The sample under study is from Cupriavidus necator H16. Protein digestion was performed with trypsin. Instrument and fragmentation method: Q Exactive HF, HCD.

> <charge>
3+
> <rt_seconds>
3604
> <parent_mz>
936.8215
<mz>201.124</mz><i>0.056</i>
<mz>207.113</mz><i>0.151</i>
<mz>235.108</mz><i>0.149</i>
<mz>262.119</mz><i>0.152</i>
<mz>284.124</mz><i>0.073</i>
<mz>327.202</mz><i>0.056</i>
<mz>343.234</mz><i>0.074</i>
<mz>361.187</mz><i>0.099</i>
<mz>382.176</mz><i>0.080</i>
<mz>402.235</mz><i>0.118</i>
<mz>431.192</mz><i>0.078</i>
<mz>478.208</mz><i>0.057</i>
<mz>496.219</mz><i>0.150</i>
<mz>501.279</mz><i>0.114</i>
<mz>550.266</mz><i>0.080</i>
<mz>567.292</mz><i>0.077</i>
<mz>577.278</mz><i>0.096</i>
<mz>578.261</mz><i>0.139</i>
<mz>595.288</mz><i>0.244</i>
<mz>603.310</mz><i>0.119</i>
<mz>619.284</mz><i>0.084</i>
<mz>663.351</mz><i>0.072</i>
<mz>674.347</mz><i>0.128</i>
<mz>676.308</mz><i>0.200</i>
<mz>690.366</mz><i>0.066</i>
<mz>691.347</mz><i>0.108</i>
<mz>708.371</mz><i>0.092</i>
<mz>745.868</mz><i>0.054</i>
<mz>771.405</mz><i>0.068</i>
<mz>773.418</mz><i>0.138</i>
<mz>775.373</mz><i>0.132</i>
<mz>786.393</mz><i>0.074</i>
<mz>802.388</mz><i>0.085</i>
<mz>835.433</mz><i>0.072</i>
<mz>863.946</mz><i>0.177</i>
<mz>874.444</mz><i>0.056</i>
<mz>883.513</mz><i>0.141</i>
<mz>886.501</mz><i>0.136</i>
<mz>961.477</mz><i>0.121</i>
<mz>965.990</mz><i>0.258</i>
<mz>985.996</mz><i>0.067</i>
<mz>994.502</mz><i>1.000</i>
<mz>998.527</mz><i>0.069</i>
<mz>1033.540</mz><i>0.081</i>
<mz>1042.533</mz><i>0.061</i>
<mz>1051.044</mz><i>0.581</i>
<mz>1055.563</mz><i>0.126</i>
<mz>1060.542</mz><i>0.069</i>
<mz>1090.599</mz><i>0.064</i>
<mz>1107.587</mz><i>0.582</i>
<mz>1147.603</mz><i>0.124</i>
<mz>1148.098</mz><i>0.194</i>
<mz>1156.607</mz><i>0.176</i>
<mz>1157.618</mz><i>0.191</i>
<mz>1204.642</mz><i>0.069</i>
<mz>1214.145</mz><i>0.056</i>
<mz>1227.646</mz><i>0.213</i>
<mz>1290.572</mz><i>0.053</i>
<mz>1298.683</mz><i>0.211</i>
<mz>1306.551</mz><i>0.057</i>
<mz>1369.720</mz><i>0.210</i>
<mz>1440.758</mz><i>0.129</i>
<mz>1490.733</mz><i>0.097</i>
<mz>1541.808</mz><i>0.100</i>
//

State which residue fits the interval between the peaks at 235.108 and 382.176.
Gap of 147.068 observed, consistent with residue mass 147.068 for phenylalanine (F).

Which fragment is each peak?
343.23 -> y3, 883.51 -> y7, 1055.56 -> y9, 1156.61 -> y10, 1227.65 -> y11, 1298.68 -> y12, 1369.72 -> y13, 1440.76 -> y14, 1541.81 -> y15, 771.41 -> y15^2, 835.43 -> y17^2, 863.95 -> y18^2, 965.99 -> y20^2, 994.50 -> y21^2, 1051.04 -> y22^2, 1107.59 -> y23^2, 1214.15 -> y25^2, 235.11 -> b2, 382.18 -> b3, 496.22 -> b4, 595.29 -> b5, 708.37 -> b6, 986.00 -> y21-17^2, 1042.53 -> y22-17^2, 478.21 -> b4-18, 577.28 -> b5-18, 578.26 -> b5-17, 690.37 -> b6-18, 691.35 -> b6-17, 207.11 -> a2, 567.29 -> a5, 262.12 -> internal FN, 327.20 -> internal NVL, 361.19 -> internal FNV, 1157.62 -> y10 iso1

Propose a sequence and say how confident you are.
SFFNVLLGGFGGATAAAATGDQQQRPVK, very high, 99%

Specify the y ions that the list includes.
y3, y7, y9, y10, y11, y12, y13, y14, y15, y17, y18, y20, y21, y22, y23 and y25.

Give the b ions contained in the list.
b2, b3, b4, b5 and b6.

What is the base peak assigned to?
m/z 994.502 = y21^2; the last 21 residues (GGFGGATAAAATGDQQQRPVK), charge 2+.

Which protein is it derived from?
NAD(P) transhydrogenase subunit beta (pntB3, Q0K715), residues 292 to 319.